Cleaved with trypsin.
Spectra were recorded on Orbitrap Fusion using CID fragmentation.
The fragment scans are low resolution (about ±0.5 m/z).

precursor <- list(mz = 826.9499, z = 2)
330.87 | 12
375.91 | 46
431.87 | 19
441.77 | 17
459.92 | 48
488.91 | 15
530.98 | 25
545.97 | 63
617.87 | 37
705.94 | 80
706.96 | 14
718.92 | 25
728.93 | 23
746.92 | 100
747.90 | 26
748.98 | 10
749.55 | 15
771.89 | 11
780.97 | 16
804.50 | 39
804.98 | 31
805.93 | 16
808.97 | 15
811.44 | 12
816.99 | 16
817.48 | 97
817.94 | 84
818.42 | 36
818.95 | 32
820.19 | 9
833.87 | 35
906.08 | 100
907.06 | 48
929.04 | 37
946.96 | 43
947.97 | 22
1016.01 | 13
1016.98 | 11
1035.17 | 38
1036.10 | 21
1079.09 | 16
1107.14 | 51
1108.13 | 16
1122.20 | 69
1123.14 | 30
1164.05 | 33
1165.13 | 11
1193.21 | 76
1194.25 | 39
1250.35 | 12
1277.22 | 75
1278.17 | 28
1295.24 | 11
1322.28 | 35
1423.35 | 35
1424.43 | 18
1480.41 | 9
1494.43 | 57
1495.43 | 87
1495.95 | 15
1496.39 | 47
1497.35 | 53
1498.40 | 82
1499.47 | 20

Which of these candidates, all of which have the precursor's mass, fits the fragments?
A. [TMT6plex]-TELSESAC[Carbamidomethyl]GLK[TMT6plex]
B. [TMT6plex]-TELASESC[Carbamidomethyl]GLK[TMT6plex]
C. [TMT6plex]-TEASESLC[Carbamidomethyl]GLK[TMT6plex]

Answer C: [TMT6plex]-TEASESLC[Carbamidomethyl]GLK[TMT6plex].

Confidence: firm, 99%
Marked peaks: 746.92: b5, 906.08: y6, 817.48: p-H2O++, 705.94: y4, 1193.21: y9, 1277.22: b10, 1122.20: y8, 545.97: y3, 1107.14: b8, 459.92: b2, 907.06: y6 iso1, 375.91: y1, 1194.25: y9 iso1, 1035.17: y7, 617.87: b4, 1322.28: y10, 1164.05: b9, 1123.14: y8 iso1, 1278.17: b10 iso1, 747.90: b5 iso1, 530.98: b3, 728.93: b5-H2O, 1036.10: y7 iso1, 431.87: a2, 441.77: b2-H2O, 1108.13: b8 iso1, 488.91: y2, 706.96: y4 iso1, 330.87: b1, 1165.13: b9 iso1